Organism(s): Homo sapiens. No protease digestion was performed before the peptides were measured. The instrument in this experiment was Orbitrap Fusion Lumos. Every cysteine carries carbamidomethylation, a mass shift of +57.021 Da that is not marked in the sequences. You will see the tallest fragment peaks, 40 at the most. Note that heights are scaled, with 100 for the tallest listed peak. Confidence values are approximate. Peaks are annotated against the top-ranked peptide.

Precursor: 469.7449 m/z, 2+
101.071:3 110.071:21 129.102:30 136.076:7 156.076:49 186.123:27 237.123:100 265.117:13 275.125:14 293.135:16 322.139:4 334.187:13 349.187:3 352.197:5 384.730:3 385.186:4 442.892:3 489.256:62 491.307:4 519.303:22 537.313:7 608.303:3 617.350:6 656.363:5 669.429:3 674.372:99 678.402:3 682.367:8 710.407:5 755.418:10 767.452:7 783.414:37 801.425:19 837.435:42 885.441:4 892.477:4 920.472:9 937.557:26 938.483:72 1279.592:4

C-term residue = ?
Histidine, H.

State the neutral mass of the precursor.
The neutral mass is 937.475 Da, from (m/z − 1.00728) × 2.

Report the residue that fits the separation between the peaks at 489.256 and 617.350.
gap=128.094; residue=lysine (K); residue mass=128.095

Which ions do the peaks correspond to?
156.076 (y1), 293.135 (y2), 489.256 (y4), 617.350 (y5), 674.372 (y6), 837.435 (y7), 265.117 (b2), 322.139 (b3), 783.414 (b7), 275.125 (y2-H2O), 237.123 (a2), 755.418 (a7), 938.483 (parent), 186.123 (int(GK)), 334.187 (int(PVH)), 349.187 (int(YGK)), 110.071 (imm H), 136.076 (imm Y)

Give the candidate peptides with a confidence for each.
TYGKPVHH
Match confidence: confident, 99%
Alternative assignments: nothing close

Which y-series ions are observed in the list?
y1, y2, y4, y5, y6 and y7.

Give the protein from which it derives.
Large ribosomal subunit protein eL15 (RPL15, P61313), residues 80 to 87.

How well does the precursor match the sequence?
Since the calculated m/z is 469.7458, the error works out to -1.9 ppm.

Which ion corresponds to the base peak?
The peak at m/z 237.123 belongs to a2, i.e. the first 2 residues (TY), charge 1+, minus CO.